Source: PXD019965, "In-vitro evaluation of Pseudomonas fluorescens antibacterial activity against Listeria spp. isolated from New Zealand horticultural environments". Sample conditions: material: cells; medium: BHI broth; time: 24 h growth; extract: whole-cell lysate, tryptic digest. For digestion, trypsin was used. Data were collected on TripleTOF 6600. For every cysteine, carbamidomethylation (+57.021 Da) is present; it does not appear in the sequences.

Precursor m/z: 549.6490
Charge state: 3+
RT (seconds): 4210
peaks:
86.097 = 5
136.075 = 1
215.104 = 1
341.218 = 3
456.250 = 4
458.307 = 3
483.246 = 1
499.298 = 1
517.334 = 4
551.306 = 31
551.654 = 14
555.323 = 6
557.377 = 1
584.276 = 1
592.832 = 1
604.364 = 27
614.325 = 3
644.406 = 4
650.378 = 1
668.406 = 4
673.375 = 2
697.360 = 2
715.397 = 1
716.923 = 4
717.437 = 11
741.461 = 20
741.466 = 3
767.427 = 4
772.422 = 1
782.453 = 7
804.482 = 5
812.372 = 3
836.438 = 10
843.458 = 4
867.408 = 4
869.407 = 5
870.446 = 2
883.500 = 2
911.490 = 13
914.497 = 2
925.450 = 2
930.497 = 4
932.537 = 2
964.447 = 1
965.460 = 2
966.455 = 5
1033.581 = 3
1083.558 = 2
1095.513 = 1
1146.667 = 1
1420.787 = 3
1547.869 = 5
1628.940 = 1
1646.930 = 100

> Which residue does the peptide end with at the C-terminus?
K, that is, lysine.

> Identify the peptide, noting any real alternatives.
{"VDGTKLTGASLSSLVAK": 0.99}

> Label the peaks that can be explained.
m/z 1646.930: parent
m/z 604.364: y6
m/z 717.437: y7
m/z 86.097: Imm-L/I
m/z 1547.869: y16
m/z 804.482: y8
m/z 716.923: y15^2
m/z 843.458: b9
m/z 930.497: b10
m/z 517.334: y5
m/z 1033.581: y11
m/z 932.537: y10
m/z 715.397: b7
m/z 1146.667: y12
m/z 772.422: b8
m/z 215.104: b2

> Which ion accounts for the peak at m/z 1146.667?
The ion at m/z 1146.667 is y12, corresponding to the last 12 residues (LTGASLSSLVAK), charge 1+.